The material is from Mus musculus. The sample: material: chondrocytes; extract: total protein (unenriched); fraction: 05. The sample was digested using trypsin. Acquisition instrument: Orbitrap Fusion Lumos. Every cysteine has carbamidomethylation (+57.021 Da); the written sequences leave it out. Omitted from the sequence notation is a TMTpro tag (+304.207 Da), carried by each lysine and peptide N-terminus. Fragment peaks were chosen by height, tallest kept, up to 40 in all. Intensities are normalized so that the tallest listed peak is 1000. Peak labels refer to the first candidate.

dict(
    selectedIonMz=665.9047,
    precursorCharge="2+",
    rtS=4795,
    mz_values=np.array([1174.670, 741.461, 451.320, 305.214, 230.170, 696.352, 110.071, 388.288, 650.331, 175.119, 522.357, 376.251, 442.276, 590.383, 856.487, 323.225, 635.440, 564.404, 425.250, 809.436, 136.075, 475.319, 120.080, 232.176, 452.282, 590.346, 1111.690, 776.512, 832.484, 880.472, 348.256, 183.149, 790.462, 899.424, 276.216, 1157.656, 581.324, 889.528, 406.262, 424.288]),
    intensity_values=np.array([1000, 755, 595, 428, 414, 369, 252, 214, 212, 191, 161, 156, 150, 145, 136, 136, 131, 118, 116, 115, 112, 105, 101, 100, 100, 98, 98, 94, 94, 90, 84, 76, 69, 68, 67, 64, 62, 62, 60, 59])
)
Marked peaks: 175.119 y(1) +R; 442.276 y(4) +PIG; 741.461 y(7) +SLV; 856.487 y(8) +D; 376.251 b(1) +A; 475.319 b(2) +V; 590.346 b(3) +D; 790.462 b(5) +SL; 889.528 b(6) +V; 425.250 y(4)-17; 348.256 a(1); 305.214 tag ion
Match: AVDSLVPIGR
Confidence in the match: 0.99
Lower-ranked matches: none
Molecular formula: C53[13C]7H104N14[15N]2O17 | Calculated monoisotopic mass: 1329.7941 Da | Precursor mass error: +0.6 ppm | Bonds covered: 6 of 9 | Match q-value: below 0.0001 | Residues whose order the peaks leave open: S4-L5, P7-G9